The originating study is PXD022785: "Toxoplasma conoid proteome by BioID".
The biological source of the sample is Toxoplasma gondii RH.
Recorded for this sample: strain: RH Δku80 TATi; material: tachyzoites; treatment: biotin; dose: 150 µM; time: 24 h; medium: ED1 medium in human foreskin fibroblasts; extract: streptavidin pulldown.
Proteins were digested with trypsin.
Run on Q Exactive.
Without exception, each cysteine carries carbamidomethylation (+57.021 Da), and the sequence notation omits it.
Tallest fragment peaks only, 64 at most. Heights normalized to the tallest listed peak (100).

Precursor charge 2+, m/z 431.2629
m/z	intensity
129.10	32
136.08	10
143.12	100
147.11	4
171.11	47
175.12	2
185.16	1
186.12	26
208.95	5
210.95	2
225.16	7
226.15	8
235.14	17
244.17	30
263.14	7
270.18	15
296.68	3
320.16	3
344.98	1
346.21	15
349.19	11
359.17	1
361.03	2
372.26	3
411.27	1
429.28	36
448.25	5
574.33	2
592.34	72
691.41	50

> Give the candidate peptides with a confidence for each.
GIVYGKPK
Confidence: 99%
Next best: none in contention

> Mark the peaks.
{"y1": 147.11, "y2": 244.17, "y3": 372.26, "y4": 429.28, "y5": 592.34, "y5 2+": 296.68, "y6": 691.41, "y6 2+": 346.21, "b2": 171.11, "b3": 270.18, "y1-H2O": 129.10, "y2-H2O": 226.15, "y4-H2O": 411.27, "a2": 143.12, "int GK": 186.12, "int VY-CO": 235.14, "int VY": 263.14, "int VYG": 320.16, "int YGK": 349.19, "int VYGK": 448.25, "Y immonium": 136.08}